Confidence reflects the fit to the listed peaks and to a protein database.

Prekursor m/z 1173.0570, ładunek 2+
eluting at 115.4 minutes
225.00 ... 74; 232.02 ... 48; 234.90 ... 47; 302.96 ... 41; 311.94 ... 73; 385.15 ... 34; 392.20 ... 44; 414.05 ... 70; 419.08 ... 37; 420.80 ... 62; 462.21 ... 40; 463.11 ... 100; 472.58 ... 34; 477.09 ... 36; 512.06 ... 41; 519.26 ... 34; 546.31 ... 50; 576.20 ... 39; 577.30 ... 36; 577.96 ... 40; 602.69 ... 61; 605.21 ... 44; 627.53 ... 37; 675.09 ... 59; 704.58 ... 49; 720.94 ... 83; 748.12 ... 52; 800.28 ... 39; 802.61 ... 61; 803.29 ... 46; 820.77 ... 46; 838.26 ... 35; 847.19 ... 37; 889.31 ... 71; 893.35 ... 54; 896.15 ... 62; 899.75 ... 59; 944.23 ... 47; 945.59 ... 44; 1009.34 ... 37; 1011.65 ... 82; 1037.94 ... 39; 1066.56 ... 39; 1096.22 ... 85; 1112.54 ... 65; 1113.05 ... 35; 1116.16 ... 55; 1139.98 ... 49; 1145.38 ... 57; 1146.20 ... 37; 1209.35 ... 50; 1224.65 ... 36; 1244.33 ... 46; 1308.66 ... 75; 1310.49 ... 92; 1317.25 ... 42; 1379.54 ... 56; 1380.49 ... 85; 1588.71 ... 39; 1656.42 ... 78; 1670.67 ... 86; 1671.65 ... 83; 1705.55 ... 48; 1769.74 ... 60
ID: YVEALVYQAVAENM[Oxidation]ASEQSAR
Confidence in the match: secure, 99%
Monoisotopic mass: 2344.1005 Da
Bond coverage: 9 of 20
Organism: Cupriavidus necator
Observed mass: 2344.099 Da
Order not fixed by the main ion series: Y1-E3, A11-E12, N13-R21
Annotation:
225.00 ... 74 ?; 232.02 ... 48 ?; 234.90 ... 47 ?; 302.96 ... 41 ?; 311.94 ... 73 ?; 385.15 ... 34 ?; 392.20 ... 44 b3; 414.05 ... 70 ?; 419.08 ... 37 ?; 420.80 ... 62 ?; 462.21 ... 40 ?; 463.11 ... 100 b4; 472.58 ... 34 ?; 477.09 ... 36 ?; 512.06 ... 41 ?; 519.26 ... 34 ?; 546.31 ... 50 ?; 576.20 ... 39 b5; 577.30 ... 36 ?; 577.96 ... 40 ?; 602.69 ... 61 ?; 605.21 ... 44 y11²⁺; 627.53 ... 37 ?; 675.09 ... 59 ?; 704.58 ... 49 ?; 720.94 ... 83 ?; 748.12 ... 52 ?; 800.28 ... 39 ?; 802.61 ... 61 ?; 803.29 ... 46 ?; 820.77 ... 46 ?; 838.26 ... 35 b7; 847.19 ... 37 ?; 889.31 ... 71 ?; 893.35 ... 54 ?; 896.15 ... 62 ?; 899.75 ... 59 ?; 944.23 ... 47 ?; 945.59 ... 44 ?; 1009.34 ... 37 y9; 1011.65 ... 82 ?; 1037.94 ... 39 ?; 1066.56 ... 39 ?; 1096.22 ... 85 ?; 1112.54 ... 65 ?; 1113.05 ... 35 ?; 1116.16 ... 55 ?; 1139.98 ... 49 ?; 1145.38 ... 57 ?; 1146.20 ... 37 ?; 1209.35 ... 50 y11; 1224.65 ... 36 ?; 1244.33 ... 46 ?; 1308.66 ... 75 y12; 1310.49 ... 92 ?; 1317.25 ... 42 ?; 1379.54 ... 56 y13; 1380.49 ... 85 ?; 1588.71 ... 39 ?; 1656.42 ... 78 ?; 1670.67 ... 86 y15; 1671.65 ... 83 y15 iso1; 1705.55 ... 48 ?; 1769.74 ... 60 y16

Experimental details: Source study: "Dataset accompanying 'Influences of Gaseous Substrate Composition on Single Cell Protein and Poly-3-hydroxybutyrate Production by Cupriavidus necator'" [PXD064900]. Species sampled: Cupriavidus necator H16. Conditions of this sample: strain: H16 (ATCC 17699); material: cell pellet; medium: defined minimal medium DSM 55 modified. enzyme=trypsin. Acquired on Orbitrap Fusion Lumos. Fragment tolerance: 0.5 m/z.